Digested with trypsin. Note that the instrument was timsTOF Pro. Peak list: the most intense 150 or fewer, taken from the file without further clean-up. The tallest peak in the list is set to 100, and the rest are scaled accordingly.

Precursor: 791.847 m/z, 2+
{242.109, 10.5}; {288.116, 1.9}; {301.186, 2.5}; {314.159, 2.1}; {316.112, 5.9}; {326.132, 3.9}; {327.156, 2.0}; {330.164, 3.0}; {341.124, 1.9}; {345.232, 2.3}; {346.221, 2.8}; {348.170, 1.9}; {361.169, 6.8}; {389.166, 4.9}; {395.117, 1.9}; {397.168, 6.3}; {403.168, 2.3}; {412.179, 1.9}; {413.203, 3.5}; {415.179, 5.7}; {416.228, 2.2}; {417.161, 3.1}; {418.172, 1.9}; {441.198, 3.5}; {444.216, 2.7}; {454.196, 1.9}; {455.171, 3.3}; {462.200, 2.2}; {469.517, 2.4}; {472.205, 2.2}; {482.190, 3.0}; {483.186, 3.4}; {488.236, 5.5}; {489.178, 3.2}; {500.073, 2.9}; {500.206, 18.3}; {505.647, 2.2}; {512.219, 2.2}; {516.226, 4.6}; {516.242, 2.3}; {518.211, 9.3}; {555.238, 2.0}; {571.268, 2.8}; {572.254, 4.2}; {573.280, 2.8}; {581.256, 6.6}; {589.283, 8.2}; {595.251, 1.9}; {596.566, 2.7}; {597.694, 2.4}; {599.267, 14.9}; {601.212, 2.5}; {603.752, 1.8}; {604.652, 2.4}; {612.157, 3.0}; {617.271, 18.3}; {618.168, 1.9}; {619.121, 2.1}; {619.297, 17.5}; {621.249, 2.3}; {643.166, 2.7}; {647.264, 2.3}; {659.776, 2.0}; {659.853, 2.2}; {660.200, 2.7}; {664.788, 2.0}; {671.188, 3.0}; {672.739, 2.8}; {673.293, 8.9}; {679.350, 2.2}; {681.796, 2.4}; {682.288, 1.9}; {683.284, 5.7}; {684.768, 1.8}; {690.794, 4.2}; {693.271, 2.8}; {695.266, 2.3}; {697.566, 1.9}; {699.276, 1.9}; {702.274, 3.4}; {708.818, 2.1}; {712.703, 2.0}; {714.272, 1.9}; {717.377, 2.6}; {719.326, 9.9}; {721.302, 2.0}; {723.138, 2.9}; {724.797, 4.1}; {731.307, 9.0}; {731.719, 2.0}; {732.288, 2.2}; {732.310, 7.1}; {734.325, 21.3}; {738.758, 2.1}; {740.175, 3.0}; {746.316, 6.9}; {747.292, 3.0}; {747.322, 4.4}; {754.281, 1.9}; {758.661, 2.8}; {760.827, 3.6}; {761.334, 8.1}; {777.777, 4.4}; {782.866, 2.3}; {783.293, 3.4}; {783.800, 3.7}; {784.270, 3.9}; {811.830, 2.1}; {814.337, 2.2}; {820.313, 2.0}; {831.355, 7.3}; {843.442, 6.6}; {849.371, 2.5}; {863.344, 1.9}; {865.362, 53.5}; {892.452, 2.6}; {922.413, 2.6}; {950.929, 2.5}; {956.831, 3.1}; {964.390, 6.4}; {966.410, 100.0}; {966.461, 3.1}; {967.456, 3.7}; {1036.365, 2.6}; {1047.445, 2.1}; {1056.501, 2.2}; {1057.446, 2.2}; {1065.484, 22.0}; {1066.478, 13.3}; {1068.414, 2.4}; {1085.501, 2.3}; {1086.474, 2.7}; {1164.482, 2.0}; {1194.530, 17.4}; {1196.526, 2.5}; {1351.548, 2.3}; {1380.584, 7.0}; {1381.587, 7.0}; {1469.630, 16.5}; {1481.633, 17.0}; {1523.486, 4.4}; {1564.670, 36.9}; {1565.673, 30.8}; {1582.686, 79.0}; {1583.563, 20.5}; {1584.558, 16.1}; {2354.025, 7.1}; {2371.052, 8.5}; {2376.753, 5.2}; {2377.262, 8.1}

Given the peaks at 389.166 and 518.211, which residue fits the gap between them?
The observed gap, 129.045, agrees with the residue mass of glutamate (E), 129.043.

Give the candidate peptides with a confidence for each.
1. TTGEEVTMDC[Carbamidomethyl]NIGR | confident

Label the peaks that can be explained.
y8: 966.410
precursor: 1582.686
y7: 865.362
y9: 1065.484
y6: 734.325
b6: 617.271
y5: 619.297
y10: 1194.530
y13: 1481.633
b6-H2O: 599.267
y9 M+1: 1066.478
b3-H2O: 242.109
b5: 518.211
a6: 589.283
b8-H2O: 831.355
y12 M+1: 1381.587
y12: 1380.584
a4: 361.169
b9: 964.390
internal GEE: 316.112
internal GEEV: 415.179
b4: 389.166
y12²⁺: 690.794
internal TGEE: 417.161
internal EVT: 330.164
b8: 849.371
y12-H2O²⁺: 681.796
b12: 1351.548
internal TGE: 288.116
y12-NH3²⁺: 682.288

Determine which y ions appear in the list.
y5, y6, y7, y8, y9, y10, y12 and y13.

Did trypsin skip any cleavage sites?
Missed sites: 0.

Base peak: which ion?
Peak at m/z 966.410, assigned y8: the last 8 residues (TMDCNIGR), charge 1+.

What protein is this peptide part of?
Ig-like domain-containing protein (A0A673YM09, Salmo trutta), residues 54 to 67; it is shared, with other genes numbering 1.